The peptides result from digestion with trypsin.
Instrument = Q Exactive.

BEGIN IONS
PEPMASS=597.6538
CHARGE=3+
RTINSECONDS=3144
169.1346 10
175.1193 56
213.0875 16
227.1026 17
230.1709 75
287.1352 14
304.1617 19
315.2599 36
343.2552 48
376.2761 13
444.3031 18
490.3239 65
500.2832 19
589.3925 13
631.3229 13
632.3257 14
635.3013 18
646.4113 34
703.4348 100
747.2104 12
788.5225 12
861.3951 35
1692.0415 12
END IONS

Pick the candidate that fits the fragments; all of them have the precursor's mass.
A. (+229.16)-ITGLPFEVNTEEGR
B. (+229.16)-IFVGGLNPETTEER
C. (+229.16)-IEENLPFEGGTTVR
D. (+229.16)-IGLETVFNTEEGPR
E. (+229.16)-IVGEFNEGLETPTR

(+229.16)-IFVGGLNPETTEER, labeled B. The b and y ion matches total 3 for A, 9 for B, 2 for C, 2 for D and 2 for E.

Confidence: 99%
Peak identities:
175.1193 → y1
304.1617 → y2
635.3013 → y5
861.3951 → y7
343.2552 → b1
490.3239 → b2
589.3925 → b3
646.4113 → b4
703.4348 → b5
287.1352 → y2-17
315.2599 → a1
227.1026 → internal PE
230.1709 → tag ion